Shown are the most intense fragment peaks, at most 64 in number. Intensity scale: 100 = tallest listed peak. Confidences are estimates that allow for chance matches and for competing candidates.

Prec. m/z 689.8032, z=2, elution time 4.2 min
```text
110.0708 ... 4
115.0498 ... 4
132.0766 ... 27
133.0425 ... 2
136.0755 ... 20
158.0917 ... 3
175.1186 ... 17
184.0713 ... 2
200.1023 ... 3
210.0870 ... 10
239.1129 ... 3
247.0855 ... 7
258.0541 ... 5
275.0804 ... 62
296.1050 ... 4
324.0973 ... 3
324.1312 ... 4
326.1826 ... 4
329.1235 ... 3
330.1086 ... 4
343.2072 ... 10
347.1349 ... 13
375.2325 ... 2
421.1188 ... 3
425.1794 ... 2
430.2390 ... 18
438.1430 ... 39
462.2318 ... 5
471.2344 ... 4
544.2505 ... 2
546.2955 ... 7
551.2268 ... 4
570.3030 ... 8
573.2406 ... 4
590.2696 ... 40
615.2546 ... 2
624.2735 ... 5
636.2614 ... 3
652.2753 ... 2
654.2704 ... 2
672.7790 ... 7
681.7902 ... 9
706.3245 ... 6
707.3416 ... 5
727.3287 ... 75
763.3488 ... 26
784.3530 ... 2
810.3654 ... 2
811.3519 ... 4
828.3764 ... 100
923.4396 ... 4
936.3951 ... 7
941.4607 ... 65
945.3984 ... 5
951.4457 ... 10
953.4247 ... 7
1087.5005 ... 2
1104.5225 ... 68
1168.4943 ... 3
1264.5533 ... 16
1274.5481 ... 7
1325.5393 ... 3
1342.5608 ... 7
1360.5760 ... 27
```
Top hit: NC[Carbamidomethyl]YLTHC[Carbamidomethyl]SPAR
Estimated confidence: very strong, 99%
Formula: C56H87N19O18S2
Precursor error: +0.0 ppm
Bonds covered: 9 of 10
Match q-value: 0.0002
Precursor neutral mass: 1377.592 Da
Explained peaks: imm. H (110.07); imm. C(cam) (133.04); imm. Y (136.08); y1-NH3 (158.09); y1 (175.12); int. TH (239.11); a2 (247.09); b2-NH3 (258.05); b2 (275.08); y3-NH3 (326.18); y3 (343.21); b3-NH3 (421.12); y4 (430.24); b3 (438.14); y8-H2O^2 (462.23); y8^2 (471.23); y9-NH3^2 (544.25); b4 (551.23); y5-NH3 (573.24); y5 (590.27); y10-NH3^2 (624.27); b5 (652.28); y6 (727.33); y7-H2O (810.37); y7-NH3 (811.35); y7 (828.38); y8 (941.46); y9-NH3 (1087.50); y9 (1104.52); y10 (1264.55)

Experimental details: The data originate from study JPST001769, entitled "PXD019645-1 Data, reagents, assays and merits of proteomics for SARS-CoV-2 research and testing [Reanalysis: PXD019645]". Cell line proteomes, likely fractionated for deep coverage and in part stable isotope labelled; LC-MS/MS on Orbitrap Fusion Lumos; reprocessed with MaxQuant. The proteins were cleaved with trypsin. The instrument was Orbitrap Fusion Lumos.